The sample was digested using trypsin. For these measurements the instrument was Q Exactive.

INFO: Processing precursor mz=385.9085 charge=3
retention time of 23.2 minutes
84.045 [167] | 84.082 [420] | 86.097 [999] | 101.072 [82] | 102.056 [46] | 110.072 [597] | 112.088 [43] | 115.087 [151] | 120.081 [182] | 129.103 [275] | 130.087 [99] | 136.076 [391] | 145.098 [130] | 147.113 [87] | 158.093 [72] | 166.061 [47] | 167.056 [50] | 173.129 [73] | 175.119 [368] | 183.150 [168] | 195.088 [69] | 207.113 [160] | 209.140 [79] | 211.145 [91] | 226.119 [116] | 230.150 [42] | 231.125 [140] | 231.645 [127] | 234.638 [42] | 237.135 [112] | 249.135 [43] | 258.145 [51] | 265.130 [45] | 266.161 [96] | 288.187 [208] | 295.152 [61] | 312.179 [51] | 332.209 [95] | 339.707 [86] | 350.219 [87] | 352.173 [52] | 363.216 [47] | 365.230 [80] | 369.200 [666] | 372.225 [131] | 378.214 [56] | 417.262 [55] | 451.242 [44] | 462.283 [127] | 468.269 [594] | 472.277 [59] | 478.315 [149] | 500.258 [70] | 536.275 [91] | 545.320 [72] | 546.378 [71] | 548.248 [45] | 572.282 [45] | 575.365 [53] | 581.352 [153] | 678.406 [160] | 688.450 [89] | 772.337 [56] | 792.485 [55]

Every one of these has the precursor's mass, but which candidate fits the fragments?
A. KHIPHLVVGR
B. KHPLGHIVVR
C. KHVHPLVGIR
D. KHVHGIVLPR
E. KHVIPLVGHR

E
Number of matched b and y ions: 2 for A, 3 for B, 3 for C, 3 for D and 14 for E.

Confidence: secure, 99%
Assignments: 84.082 immonium K-NH3; 86.097 immonium L/I; 110.072 immonium H; 112.088 immonium R-NH3; 158.093 y1-NH3; 175.119 y1; 183.150 internal IP-CO; 195.088 internal GH; 209.140 internal HV-CO; 211.145 internal IP; 234.638 y4(2+); 237.135 internal HV; 249.135 b2-NH3; 266.161 b2; 288.187 b5(2+); 295.152 y2-NH3; 312.179 y2; 339.707 y6(2+); 350.219 internal HVI; 352.173 y3-NH3; 365.230 b3; 369.200 y3; 451.242 y4-NH3; 468.269 y4; 478.315 b4; 575.365 b5; 581.352 y5; 678.406 y6; 688.450 b6